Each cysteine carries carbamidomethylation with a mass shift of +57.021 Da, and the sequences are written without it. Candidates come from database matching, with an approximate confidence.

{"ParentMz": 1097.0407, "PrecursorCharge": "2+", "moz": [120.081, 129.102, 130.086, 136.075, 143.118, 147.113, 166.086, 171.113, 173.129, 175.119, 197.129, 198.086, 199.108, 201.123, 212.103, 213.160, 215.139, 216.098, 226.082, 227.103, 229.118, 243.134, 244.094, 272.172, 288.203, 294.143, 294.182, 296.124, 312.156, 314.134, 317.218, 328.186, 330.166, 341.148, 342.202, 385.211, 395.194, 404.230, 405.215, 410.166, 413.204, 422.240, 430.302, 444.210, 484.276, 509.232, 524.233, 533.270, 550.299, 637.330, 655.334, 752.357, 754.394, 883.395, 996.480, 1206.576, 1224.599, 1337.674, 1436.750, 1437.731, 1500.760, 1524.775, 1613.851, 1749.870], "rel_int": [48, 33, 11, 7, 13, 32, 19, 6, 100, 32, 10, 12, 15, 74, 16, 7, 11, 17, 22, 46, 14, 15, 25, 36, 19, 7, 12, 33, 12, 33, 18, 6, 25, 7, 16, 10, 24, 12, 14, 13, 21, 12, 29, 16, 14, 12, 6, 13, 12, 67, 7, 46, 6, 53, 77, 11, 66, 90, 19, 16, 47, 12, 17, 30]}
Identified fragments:
- 173.129: a2
- 1337.674: y11
- 996.480: y8
- 201.123: b2
- 637.330: y5
- 1224.599: y10
- 883.395: y7
- 120.081: immonium F
- 227.103: int PE
- 752.357: y6
- 296.124: int PES-H2O
- 314.134: int PES
- 129.102: y1-H2O
- 147.113: y1
- 1749.870: y15
- 330.166: b3
- 244.094: int EN
- 226.082: int EN-H2O
- 413.204: int PESV
- 1436.750: y12
- 216.098: int SQ
- 212.103: int NP
- 342.202: int VIE
- 444.210: b4
- 199.108: int PE-CO
- 243.134: int IE
- 405.215: y3-NH3
- 229.118: int EV
- 533.270: y4-NH3
- 422.240: y3
- 550.299: y4
- 294.182: y2
- 312.156: b3-H2O
- 404.230: y3-H2O
- 198.086: int SQ-H2O
- 130.086: y1-NH3
- 1206.576: y10-H2O
- 215.139: int IE-CO
- 213.160: int VI
- 655.334: int PESVIE
- 341.148: int ENP
- 524.233: b5-NH3
Ranked matches:
- SIENPESVIEVLMDSQQFK (confidence 99%)
PTMs: none
Molecular formula: C95H153N23O34S
Theoretical neutral mass: 2192.0671 Da
Intensity explained: 76%
Backbone bonds with an ion: 14 of 18
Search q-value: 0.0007

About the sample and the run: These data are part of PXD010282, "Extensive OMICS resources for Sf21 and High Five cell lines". Organisms in this study: Spodoptera frugiperda and Trichoplusia ni. Experimental condition: strain: Sf21; material: cells; extract: tryptic peptides, high pH reversed-phase prefractionated; method: MaxQuant Andromeda peak list, HCD FTMS. The protein sample was treated with trypsin for digestion. Fragments with a clear isotope pattern were recalculated as singly charged ions.